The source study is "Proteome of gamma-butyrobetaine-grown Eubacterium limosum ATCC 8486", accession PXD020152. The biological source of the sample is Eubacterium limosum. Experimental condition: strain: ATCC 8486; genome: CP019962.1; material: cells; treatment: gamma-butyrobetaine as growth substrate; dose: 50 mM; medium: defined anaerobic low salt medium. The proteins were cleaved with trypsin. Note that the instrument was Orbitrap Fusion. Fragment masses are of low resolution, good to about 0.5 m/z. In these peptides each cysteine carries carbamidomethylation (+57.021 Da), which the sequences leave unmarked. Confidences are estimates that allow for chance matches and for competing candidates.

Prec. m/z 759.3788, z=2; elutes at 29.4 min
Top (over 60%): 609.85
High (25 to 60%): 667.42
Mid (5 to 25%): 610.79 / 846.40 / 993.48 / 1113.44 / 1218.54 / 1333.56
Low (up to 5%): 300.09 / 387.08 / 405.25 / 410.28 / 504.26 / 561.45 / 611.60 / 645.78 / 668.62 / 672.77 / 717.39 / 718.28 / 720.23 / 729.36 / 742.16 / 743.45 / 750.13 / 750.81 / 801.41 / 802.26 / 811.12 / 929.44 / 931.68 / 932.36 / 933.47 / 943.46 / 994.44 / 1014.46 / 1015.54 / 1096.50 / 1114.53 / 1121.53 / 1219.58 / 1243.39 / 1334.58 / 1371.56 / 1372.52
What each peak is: 405.25 = y3, 504.26 = y4, 717.39 = y6, 846.40 = y7, 993.48 = y8, 1218.54 = y10, 609.85 = y10++, 1333.56 = y11, 667.42 = y11++, 300.09 = b3, 801.41 = b7, 1014.46 = b9, 1113.44 = b10, 1371.56 = b12, 387.08 = y3-H2O, 718.28 = y6 isotope, 802.26 = b7 isotope, 994.44 = y8 isotope, 1015.54 = b9 isotope, 1114.53 = b10 isotope, 1219.58 = y10 isotope, 1334.58 = y11 isotope, 1372.52 = b12 isotope
Top hit: ALDPQFENVVEEK
Certainty: very high, 99%
PTMs: none
Monoisotopic mass: 1516.7409 Da
Error: +1.4 ppm
Share of listed intensity explained: 84%
Backbone bonds with an ion: 8 of 12
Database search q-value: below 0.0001
Source protein: Ribulokinase (araB, A0AAC9QUT7)
Position in protein: 222-234
Precursor neutral mass: 1516.743 Da